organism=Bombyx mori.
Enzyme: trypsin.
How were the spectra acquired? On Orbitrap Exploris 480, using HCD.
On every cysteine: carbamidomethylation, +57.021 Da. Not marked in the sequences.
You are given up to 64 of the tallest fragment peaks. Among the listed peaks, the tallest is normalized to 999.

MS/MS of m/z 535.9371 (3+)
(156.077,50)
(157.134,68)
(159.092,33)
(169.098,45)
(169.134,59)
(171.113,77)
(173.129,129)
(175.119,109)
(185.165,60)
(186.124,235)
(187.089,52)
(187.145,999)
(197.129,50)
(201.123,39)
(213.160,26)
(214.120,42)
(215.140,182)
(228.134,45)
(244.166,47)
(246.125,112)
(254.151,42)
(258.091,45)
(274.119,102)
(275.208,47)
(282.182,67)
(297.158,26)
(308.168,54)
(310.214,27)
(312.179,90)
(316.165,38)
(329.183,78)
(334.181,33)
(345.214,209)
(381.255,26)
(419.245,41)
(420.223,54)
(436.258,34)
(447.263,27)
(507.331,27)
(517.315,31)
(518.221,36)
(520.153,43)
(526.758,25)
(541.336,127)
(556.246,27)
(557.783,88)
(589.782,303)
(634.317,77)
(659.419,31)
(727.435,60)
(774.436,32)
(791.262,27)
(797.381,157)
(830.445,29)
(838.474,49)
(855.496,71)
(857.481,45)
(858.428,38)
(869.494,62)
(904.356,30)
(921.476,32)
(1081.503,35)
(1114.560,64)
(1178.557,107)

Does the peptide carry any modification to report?
Yes, it has oxidation on M7.

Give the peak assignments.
[(275.208, "y2"), (774.436, "y7"), (921.476, "y8"), (1081.503, "y9"), (1178.557, "y10"), (589.782, "y10²⁺"), (215.140, "b2"), (329.183, "b3"), (1114.560, "y10-CH4SO"), (557.783, "y10-CH4SO²⁺"), (197.129, "b2-H2O"), (187.145, "a2"), (520.153, "int(PCM[Oxidation]D)")]

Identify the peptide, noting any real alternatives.
TLNVPCM[Oxidation]DAEALKK - very high
Probably mixed in: TIQSVPVPTK [z=2] - y3 345.214, y5 541.336, y7 727.435, y8 855.496